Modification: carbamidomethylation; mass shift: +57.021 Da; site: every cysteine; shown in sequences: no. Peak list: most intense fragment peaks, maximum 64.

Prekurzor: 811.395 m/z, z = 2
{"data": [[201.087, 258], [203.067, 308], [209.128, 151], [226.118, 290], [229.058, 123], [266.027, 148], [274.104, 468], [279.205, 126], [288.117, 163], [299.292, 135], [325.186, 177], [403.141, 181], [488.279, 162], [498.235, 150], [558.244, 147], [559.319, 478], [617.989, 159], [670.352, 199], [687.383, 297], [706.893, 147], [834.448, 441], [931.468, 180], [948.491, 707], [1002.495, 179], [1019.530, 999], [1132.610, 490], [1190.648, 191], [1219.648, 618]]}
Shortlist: {"SDAESLANFQANNIK": "almost certain, 99%"}
Elemental formula: C68H108N20O26
Bond coverage: 10 of 14
Observed mass: 1620.775 Da
Fragment matches: 1019.530 [y9] | 948.491 [y8] | 1219.648 [y11] | 1132.610 [y10] | 559.319 [y5] | 274.104 [b3] | 834.448 [y7] | 203.067 [b2] | 687.383 [y6] | 201.087 [AE internal] | 670.352 [y6-NH3] | 403.141 [b4] | 931.468 [y8-NH3] | 1002.495 [y9-NH3] | 288.117 [AES internal] | 488.279 [y4]

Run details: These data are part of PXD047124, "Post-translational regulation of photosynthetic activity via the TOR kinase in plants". Species sampled: Nicotiana benthamiana. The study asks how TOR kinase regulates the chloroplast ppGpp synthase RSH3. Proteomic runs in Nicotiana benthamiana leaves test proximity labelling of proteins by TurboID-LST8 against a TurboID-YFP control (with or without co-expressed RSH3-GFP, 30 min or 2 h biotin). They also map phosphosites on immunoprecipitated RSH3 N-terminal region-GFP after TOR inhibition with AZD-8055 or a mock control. Peptides were produced with trypsin as the protease. Instrument and fragmentation method: Q Exactive, HCD.